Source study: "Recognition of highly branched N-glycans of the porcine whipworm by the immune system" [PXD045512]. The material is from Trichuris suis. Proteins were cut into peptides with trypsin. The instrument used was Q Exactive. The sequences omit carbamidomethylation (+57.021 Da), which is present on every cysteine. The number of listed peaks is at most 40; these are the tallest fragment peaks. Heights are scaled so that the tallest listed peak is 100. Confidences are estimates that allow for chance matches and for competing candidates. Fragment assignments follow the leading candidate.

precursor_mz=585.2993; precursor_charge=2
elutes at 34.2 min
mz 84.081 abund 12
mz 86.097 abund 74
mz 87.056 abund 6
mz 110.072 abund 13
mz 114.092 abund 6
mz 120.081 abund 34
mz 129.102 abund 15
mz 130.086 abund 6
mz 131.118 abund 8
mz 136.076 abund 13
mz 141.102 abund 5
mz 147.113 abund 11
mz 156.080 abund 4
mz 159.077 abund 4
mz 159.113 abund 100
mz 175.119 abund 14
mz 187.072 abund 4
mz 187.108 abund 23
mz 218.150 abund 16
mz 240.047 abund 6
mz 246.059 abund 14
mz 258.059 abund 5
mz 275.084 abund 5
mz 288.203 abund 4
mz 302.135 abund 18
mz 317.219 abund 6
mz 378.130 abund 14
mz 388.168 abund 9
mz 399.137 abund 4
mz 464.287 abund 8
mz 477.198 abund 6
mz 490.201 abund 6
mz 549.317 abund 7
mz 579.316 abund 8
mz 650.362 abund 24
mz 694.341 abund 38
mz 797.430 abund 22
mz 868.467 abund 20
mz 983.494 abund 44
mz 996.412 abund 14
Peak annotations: 175.119 = y(1) +R, 288.203 = y(2) +I, 549.317 = y(4) +NF, 650.362 = y(5) +T, 797.430 = y(6) +F, 868.467 = y(7) +A, 983.494 = y(8) +D, 187.108 = b(2) +SV, 302.135 = b(3) +D, 159.113 = a(2), 159.077 = internal DA-CO, 187.072 = internal DA, 86.097 = imm. L/I, 87.056 = imm. N, 120.081 = imm. F
Interpretation: SVDAFTNFIR
How sure: 0.99
Other candidates: none found
Modified residues: none
Elemental formula: C53H80N14O16
Theoretical neutral mass: 1168.5877 Da
Matched intensity: 61%
Order taken from the database: S1-V2, N7-F8